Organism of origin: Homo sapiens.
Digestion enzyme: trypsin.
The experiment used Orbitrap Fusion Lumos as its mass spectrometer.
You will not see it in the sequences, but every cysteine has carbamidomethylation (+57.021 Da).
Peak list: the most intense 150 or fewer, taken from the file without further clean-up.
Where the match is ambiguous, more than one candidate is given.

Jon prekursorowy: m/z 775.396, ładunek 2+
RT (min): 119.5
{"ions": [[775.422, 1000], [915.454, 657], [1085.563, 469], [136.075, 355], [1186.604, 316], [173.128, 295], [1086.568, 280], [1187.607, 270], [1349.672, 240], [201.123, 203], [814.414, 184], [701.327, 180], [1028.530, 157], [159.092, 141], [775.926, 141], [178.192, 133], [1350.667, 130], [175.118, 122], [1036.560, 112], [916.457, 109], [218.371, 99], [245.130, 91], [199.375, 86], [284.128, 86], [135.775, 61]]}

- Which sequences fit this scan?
  SIYTGITLSEYFR
Confidence: high
Lower-ranked matches: nothing close

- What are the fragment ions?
  915.454: y7
1085.563: y9
136.075: imm. Y
1186.604: y10
173.128: a2
1086.568: y9 isotope
1187.607: y10 isotope
1349.672: y11
201.123: b2
814.414: y6
701.327: y5
1028.530: y8
1350.667: y11 isotope
175.118: y1
916.457: y7 isotope

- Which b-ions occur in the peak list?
  b2.